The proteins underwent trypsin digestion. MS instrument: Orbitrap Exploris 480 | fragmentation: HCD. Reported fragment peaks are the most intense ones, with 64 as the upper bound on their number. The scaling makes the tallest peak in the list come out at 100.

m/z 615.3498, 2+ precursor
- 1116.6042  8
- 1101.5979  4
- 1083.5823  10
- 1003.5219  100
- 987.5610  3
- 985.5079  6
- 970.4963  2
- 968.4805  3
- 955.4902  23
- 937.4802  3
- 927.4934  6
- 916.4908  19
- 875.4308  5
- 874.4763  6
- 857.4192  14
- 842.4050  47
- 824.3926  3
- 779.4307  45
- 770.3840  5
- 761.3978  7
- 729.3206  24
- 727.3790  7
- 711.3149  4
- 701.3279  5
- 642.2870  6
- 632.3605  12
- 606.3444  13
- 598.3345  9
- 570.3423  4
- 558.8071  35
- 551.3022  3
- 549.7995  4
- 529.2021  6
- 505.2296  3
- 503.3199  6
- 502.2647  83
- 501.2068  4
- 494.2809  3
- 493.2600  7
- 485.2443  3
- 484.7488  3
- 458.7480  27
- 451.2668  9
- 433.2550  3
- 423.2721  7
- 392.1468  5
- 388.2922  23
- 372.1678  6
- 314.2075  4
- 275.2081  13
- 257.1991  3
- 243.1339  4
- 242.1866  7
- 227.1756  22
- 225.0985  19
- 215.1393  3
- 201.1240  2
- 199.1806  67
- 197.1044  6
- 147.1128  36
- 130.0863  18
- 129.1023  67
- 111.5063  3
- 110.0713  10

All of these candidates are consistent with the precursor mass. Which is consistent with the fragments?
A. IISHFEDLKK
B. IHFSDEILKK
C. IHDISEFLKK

Best fit: A
The b and y ions that match come to 20 for A, 10 for B and 8 for C.

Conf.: 99%
Marked peaks: 110.0713 imm H, 129.1023 y_1-H2O, 130.0863 y_1-NH3, 147.1128 y_1, 197.1044 int. SH-CO, 199.1806 a_2, 201.1240 int. IS, 225.0985 int. SH, 227.1756 b_2, 242.1866 int. LK, 257.1991 y_2-H2O, 275.2081 y_2, 314.2075 b_3, 372.1678 int. SHF, 388.2922 y_3, 392.1468 int. FED, 423.2721 a_4, 433.2550 b_4-H2O, 451.2668 b_4, 458.7480 y_7++, 493.2600 y_8-H2O++, 501.2068 int. SHFE, 502.2647 y_8++, 503.3199 y_4, 505.2296 int. FEDL, 529.2021 int. HFED, 549.7995 y_9-H2O++, 558.8071 y_9++, 570.3423 a_5, 598.3345 b_5, 606.3444 parent-H2O++, 632.3605 y_5, 727.3790 b_6, 779.4307 y_6, 824.3926 b_7-H2O, 842.4050 b_7, 916.4908 y_7, 927.4934 a_8, 937.4802 b_8-H2O, 955.4902 b_8, 985.5079 y_8-H2O, 1003.5219 y_8, 1083.5823 b_9, 1116.6042 y_9